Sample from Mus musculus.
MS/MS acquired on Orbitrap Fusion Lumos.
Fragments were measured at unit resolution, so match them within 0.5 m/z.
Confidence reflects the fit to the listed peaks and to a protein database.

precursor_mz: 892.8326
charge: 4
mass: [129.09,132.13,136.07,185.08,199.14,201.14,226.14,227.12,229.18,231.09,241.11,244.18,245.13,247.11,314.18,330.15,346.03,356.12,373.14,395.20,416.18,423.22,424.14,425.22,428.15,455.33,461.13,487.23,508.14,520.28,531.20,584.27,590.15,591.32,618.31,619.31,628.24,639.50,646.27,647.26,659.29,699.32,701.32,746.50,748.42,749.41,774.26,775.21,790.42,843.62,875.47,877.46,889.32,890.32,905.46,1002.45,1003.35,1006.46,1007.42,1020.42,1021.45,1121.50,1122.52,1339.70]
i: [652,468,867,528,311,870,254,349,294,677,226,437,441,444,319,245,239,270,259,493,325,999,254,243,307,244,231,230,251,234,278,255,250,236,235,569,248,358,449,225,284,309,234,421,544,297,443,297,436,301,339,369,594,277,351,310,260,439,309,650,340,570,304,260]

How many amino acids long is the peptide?
Its length is 31 residues.

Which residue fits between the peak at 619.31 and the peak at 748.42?
Peak-to-peak difference 129.11; matches glutamate (E), residue mass 129.04.

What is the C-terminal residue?
L/I, leucine or isoleucine.

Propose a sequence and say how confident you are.
DLGHPVEEEDES[Phospho]GDQEDDDDEIDDGDKDQDI
Match probability: 99%
Alternatives: none found

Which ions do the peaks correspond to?
132.13: y1 | 247.11: y2 | 618.31: y5 | 790.42: y7 | 905.46: y8 | 1020.42: y9 | 229.18: b2 | 423.22: b4 | 520.28: b5 | 619.31: b6 | 748.42: b7 | 877.46: b8 | 1006.46: b9 | 1121.50: b10 | 746.50: b14-H3PO4++ | 201.14: a2 | 424.14: b4 M+1 | 749.41: b7 M+1 | 1007.42: b9 M+1 | 1021.45: y9 M+1 | 1122.52: b10 M+1

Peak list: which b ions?
b2, b4, b5, b6, b7, b8, b9 and b10.

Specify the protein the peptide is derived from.
General vesicular transport factor p115 (Uso1, Q9Z1Z0), residues 929 to 959.

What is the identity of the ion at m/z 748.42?
The signal at m/z 748.42 is annotated b7: the first 7 residues (DLGHPVE), charge 1+.

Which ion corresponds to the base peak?
Peak at m/z 423.22, assigned b4: the first 4 residues (DLGH), charge 1+.